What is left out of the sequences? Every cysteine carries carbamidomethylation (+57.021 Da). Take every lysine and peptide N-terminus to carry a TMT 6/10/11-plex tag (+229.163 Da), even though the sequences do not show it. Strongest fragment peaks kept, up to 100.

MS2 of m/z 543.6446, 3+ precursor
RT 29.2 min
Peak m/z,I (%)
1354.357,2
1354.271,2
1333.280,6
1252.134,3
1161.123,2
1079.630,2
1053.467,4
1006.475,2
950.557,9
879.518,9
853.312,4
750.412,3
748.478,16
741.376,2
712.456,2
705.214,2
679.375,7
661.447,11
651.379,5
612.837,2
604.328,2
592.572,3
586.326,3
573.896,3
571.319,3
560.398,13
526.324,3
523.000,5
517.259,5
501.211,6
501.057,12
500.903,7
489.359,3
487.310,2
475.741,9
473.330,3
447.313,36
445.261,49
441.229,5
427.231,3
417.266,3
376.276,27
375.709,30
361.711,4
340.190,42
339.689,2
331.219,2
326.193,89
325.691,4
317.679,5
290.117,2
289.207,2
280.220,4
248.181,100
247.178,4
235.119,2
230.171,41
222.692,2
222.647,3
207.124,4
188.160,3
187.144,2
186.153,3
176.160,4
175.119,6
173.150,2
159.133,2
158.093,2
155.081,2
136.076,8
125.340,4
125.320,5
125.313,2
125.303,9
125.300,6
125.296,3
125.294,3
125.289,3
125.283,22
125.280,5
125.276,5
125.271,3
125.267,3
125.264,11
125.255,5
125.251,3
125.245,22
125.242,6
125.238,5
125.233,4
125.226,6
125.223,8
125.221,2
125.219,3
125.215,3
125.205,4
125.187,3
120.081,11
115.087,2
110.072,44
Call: TNPHAMSTIAK (very high)
Formula: C65[13C]8H123N17[15N]2O20S
Calculated mass: 1627.9122 Da
Matched intensity: 41%
Bonds covered: 9 of 10
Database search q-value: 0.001
Precursor neutral mass: 1627.912 Da
Order taken from the database: P3-H4
Ion assignments: 110.072 is immonium H | 230.171 is cleaved tag | 290.117 is internal-AMS | 331.219 is b1 | 340.190 is b4^2+ | 375.709 is b5^2+ | 376.276 is y1 | 417.266 is a2 | 441.229 is b6^2+ | 445.261 is b2 | 447.313 is y2 | 475.741 is b7-18^2+ | 560.398 is y3 | 651.379 is a4 | 661.447 is y4 | 679.375 is b4 | 748.478 is y5 | 750.412 is b5 | 879.518 is y6 | 950.557 is y7

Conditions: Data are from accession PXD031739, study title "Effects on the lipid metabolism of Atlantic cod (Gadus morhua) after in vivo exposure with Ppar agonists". Sample source (organism): Gadus morhua. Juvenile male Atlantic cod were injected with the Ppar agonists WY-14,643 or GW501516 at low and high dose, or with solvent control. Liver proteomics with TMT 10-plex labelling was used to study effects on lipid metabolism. The sample: material: liver. The proteins were cleaved with trypsin. The spectra come from Q Exactive, and fragmentation was by HCD.